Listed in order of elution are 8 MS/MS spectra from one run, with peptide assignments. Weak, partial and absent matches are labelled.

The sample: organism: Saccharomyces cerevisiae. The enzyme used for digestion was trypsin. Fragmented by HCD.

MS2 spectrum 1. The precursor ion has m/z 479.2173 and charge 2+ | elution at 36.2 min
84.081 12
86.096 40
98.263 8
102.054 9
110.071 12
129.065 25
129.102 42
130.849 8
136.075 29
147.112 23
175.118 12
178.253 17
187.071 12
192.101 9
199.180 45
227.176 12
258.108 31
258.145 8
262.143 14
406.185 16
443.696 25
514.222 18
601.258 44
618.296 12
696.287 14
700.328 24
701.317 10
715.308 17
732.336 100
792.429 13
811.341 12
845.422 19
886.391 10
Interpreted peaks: [(84.081, "immonium K-NH3"), (102.054, "immonium E"), (110.071, "immonium H"), (129.065, "b2"), (129.102, "y1-H2O"), (147.112, "y1"), (258.108, "b3"), (262.143, "y2"), (406.185, "y7-H2O++"), (443.696, "y8++"), (514.222, "y4"), (601.258, "y5"), (696.287, "b7"), (700.328, "y6"), (886.391, "y8")]
Suggested sequence: AGEVSHDDK
Estimated probability: 99%
Lower-ranked matches: -

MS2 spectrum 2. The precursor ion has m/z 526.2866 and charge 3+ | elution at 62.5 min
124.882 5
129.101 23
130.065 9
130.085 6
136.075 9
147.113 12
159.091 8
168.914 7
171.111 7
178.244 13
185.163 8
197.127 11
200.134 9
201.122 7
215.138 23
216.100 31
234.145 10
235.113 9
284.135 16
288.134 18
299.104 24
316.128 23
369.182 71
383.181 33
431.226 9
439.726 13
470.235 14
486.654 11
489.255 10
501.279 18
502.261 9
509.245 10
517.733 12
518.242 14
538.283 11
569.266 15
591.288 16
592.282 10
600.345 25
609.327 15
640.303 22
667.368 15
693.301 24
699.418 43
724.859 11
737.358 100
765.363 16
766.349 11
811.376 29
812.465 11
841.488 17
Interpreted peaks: [(383.181, "b7++"), (439.726, "b8++"), (489.255, "b9++"), (501.279, "y5"), (600.345, "y6"), (667.368, "y13++"), (699.418, "y7"), (737.358, "a7"), (765.363, "b7")]
Suggested sequence: N(deam)KDTAPHIVVATPGR
Estimated probability: 70%
Lower-ranked matches: -

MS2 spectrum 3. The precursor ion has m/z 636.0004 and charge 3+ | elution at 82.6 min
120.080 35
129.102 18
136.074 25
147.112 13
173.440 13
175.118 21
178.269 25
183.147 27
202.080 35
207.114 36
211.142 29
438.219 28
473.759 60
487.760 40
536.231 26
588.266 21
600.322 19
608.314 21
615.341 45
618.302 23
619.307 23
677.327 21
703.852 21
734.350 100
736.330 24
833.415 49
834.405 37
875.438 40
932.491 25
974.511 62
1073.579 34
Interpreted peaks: [(129.102, "y1-H2O"), (147.112, "y1"), (183.147, "a2"), (211.142, "b2"), (438.219, "b10++"), (487.760, "b11++"), (615.341, "b14++"), (677.327, "y6"), (734.350, "y7"), (833.415, "y8"), (875.438, "b10"), (932.491, "y9"), (974.511, "b11"), (1073.579, "b12")]
Suggested sequence: PLVGGHEGAGVVVGMGENVK
Estimated probability: 90%
Lower-ranked matches: -

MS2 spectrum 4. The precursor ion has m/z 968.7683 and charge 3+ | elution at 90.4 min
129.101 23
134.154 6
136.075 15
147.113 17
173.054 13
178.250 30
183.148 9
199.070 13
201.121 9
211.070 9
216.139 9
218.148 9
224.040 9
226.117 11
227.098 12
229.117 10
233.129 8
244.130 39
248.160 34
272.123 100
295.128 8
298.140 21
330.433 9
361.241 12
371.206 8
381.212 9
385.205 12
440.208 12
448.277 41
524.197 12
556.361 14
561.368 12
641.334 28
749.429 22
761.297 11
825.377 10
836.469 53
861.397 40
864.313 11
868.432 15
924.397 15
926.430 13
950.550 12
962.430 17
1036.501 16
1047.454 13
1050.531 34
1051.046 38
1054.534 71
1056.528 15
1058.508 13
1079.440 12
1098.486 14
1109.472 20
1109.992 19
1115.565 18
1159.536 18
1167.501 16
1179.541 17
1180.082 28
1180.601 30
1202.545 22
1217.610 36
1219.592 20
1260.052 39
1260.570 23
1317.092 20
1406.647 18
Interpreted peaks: [(129.101, "y1-H2O"), (136.075, "immonium Y"), (147.113, "y1"), (173.054, "b2"), (229.117, "internal LD"), (244.130, "a3"), (248.160, "y2"), (272.123, "b3"), (361.241, "y3"), (385.205, "b4"), (448.277, "y4"), (561.368, "y5"), (749.429, "y7"), (836.469, "y8"), (868.432, "y16++"), (1054.534, "y10"), (1109.992, "y20++"), (1159.536, "y21++"), (1217.610, "y11"), (1260.570, "y23++"), (1317.092, "y24++")]
Suggested sequence: DGVLDSVTDQDSKDSTYSMSSTLSLTK plus an aluminium ion in place of three protons (+23.958 Da), site not determined
Estimated probability: 90%
Lower-ranked matches: -

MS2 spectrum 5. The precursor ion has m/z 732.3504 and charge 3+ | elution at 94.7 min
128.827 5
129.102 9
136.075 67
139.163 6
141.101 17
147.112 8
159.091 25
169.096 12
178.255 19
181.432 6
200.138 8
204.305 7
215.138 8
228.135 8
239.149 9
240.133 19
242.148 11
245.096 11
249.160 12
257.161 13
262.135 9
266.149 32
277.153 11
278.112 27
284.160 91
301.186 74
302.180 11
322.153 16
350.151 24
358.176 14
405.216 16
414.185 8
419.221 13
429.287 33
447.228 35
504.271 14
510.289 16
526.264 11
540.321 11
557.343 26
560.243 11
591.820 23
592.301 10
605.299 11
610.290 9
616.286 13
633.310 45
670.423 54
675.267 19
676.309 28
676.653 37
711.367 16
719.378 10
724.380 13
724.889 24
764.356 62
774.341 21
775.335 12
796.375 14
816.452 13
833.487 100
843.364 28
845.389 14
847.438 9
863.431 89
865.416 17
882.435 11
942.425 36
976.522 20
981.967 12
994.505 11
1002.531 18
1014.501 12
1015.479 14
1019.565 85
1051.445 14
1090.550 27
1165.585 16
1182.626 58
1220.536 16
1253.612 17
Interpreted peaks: [(129.102, "y1-H2O"), (136.075, "immonium Y"), (141.101, "a2"), (147.112, "y1"), (169.096, "b2"), (262.135, "y2"), (266.149, "b3"), (358.176, "internal PM(ox)I"), (504.271, "y4"), (526.264, "b5"), (616.286, "y5-NH3"), (633.310, "y5"), (675.267, "internal PM(ox)ISDD"), (764.356, "y6"), (843.364, "b8"), (863.431, "y7"), (942.425, "b9"), (976.522, "y8"), (1090.550, "y9"), (1253.612, "y10")]
Suggested sequence: PAPM(ox)ISDDVYNIVMENKDK
Estimated probability: 99%
Lower-ranked matches: -

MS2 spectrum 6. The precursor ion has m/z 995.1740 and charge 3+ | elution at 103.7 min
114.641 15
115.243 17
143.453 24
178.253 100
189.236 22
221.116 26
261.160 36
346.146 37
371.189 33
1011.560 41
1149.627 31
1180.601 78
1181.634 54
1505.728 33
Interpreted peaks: [(261.160, "b2"), (1180.601, "b10")]
Suggested sequence: IFAYQNSWGLSTRVIGVMVM(ox)IHSDNK isolated at M+1
Estimated probability: 20%
Lower-ranked matches: IFAYQNSWGLSTRVIGVM(ox)VMIHSDNK isolated at M+1 (prob. 15%)

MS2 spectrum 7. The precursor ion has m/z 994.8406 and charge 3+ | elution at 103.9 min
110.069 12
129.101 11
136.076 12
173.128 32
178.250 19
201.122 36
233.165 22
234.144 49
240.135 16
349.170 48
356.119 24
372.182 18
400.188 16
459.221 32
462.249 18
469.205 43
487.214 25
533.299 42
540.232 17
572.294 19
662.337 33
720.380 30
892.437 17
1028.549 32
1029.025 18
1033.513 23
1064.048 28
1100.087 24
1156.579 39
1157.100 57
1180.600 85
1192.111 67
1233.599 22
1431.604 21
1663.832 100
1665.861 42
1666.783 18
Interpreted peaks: [(110.069, "immonium H"), (129.101, "y1-H2O"), (173.128, "a2"), (201.122, "b2"), (234.144, "y2"), (240.135, "b3-H2O"), (349.170, "y3"), (459.221, "a6"), (462.249, "y4"), (469.205, "b6-H2O"), (487.214, "b6"), (533.299, "y5"), (662.337, "y6"), (892.437, "y16-NH3++"), (1028.549, "y19++"), (1033.513, "y9"), (1064.048, "y20++"), (1156.579, "y22++"), (1192.111, "y23++"), (1233.599, "y11"), (1663.832, "y15")]
Suggested sequence: ISGDGGLANAAAIAHPSFVSIEEIEAIDSK
Estimated probability: 90%
Lower-ranked matches: -

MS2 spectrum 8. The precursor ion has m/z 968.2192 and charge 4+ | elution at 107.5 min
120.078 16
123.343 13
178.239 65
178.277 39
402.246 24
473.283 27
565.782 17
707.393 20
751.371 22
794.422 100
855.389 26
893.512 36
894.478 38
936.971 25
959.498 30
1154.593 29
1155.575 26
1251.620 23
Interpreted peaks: [(402.246, "y4"), (473.283, "y5"), (794.422, "y8"), (936.971, "y18-NH3++"), (1154.593, "y11")]
Suggested sequence: EHAM(ox)GAIMNGISAFGANYKPYGGTFLNFVSYAAGAVR isolated at M+1
Estimated probability: 25%
Lower-ranked matches: EHAMGAIM(ox)NGISAFGANYKPYGGTFLNFVSYAAGAVR isolated at M+1 (prob. 25%); EHAM(ox)GAIMN(deam)GISAFGANYKPYGGTFLNFVSYAAGAVR (prob. 5%)